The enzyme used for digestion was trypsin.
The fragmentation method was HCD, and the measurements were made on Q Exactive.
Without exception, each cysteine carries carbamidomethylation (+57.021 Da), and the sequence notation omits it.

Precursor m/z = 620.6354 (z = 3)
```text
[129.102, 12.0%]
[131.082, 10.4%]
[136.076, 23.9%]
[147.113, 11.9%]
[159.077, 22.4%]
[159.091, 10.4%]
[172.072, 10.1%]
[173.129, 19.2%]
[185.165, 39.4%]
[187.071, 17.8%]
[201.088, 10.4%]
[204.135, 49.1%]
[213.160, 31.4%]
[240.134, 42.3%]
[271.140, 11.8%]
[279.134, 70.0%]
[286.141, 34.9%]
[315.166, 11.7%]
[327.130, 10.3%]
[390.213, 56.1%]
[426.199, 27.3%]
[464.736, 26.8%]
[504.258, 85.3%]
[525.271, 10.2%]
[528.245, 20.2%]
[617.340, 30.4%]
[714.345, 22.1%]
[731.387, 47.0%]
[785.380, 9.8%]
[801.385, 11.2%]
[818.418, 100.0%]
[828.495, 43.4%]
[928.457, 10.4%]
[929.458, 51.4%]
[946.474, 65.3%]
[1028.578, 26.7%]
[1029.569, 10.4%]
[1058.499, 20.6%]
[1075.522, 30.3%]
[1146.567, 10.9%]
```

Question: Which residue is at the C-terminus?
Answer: Lysine, i.e. K.

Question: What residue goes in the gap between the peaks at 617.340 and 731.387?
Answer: The gap is 114.047, which matches asparagine (N), residue mass 114.043.

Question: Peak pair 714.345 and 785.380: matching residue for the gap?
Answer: The residue matching the gap of 71.035 is alanine (A), residue mass 71.037.

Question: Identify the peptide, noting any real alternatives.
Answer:
1. ASVGEVGNAEQSNINWGK (0.99)

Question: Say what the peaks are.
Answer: 129.10 y1-H2O; 131.08 a2; 147.11 y1; 159.08 b2; 159.09 immonium W; 172.07 internal GN; 187.07 internal GE; 201.09 internal AE; 204.14 y2; 240.13 b3-H2O; 271.14 internal VGN; 286.14 internal VGE; 315.17 b4; 390.21 y3; 426.20 b5-H2O; 464.74 y8-H2O 2+; 504.26 y4; 525.27 b6-H2O; 617.34 y5; 714.35 b8; 731.39 y6; 785.38 b9; 801.39 y7-NH3; 818.42 y7; 928.46 y8-H2O; 929.46 y8-NH3; 946.47 y8; 1058.50 y9-NH3; 1075.52 y9; 1146.57 y10

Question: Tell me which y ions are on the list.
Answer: y1, y2, y3, y4, y5, y6, y7, y8, y9 and y10.

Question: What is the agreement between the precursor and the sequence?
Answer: The m/z calculates to 620.6343, so the error is +1.8 ppm.

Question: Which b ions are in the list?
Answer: b2, b4, b8 and b9.

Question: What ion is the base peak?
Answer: m/z 818.418 is identified as y7, representing the last 7 residues (SNINWGK), charge 1+.